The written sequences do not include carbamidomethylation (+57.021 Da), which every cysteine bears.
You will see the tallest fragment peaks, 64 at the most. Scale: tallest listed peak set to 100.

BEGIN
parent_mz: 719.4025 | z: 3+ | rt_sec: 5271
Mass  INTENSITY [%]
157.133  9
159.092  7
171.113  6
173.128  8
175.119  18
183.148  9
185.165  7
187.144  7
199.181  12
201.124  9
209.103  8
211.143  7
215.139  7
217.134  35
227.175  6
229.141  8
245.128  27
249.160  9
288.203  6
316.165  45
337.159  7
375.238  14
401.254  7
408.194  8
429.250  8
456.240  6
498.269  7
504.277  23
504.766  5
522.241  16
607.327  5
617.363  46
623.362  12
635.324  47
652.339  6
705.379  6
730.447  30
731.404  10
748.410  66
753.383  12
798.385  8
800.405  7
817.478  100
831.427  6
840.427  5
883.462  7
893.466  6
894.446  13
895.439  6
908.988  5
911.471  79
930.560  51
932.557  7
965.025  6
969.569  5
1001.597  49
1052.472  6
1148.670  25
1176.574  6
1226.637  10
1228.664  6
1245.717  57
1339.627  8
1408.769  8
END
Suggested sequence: AHQANLLYPFAISLIESIR - very high
Elemental formula: C100H158N26O27
Monoisotopic mass: 2155.1790 Da
Mass error: +3.1 ppm
Explained intensity: 80%
Bond coverage: 17 of 18
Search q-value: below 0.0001
Order not shown by the fragments: A1-H2
Fragment annotation: 175.119 = y1, 288.203 = y2, 375.238 = y3, 504.277 = y4, 617.363 = y5, 730.447 = y6, 817.478 = y7, 930.560 = y8, 1001.597 = y9, 1148.670 = y10, 1245.717 = y11, 623.362 = y11++, 1408.769 = y12, 209.103 = b2, 337.159 = b3, 408.194 = b4, 522.241 = b5, 635.324 = b6, 748.410 = b7, 911.471 = b8, 456.240 = b8++, 504.766 = b9++, 1226.637 = b11, 893.466 = b8-H2O, 894.446 = b8-NH3, 607.327 = a6, 173.128 = int. IS-CO, 199.181 = int. LL-CO, 201.124 = int. IS, 217.134 = int. PF-CO, 227.175 = int. LL, 245.128 = int. PF, 316.165 = int. PFA, 429.250 = int. PFAI

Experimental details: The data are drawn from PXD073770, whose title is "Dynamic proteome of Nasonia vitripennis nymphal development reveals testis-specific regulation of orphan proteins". Species: Nasonia vitripennis. Digestion of the proteins employed trypsin. Instrument for these spectra: Q Exactive HF.